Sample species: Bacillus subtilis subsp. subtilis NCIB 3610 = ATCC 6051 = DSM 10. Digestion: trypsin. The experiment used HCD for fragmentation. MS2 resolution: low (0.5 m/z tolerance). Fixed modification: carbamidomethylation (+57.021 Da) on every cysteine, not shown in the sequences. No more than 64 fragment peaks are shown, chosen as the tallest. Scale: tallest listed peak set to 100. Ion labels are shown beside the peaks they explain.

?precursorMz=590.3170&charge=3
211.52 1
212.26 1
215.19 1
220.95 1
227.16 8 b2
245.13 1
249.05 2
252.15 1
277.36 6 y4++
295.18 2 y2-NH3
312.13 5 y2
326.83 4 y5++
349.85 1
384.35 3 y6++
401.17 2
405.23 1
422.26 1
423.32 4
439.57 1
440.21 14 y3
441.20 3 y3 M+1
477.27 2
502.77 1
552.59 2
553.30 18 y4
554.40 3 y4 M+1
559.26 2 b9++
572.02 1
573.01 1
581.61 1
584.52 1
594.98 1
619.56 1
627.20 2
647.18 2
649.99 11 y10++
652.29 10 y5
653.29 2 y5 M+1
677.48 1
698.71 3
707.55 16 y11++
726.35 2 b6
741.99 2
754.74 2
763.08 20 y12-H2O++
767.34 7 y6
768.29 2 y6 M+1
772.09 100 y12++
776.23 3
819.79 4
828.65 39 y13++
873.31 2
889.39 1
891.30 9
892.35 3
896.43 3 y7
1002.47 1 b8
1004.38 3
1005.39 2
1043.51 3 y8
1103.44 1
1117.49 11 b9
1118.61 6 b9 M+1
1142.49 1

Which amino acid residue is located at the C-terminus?
Arginine, i.e. R.

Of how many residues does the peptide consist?
It contains 14 residues.

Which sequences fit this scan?
LIEDRVFEDVIQHR
Estimated probability: 99%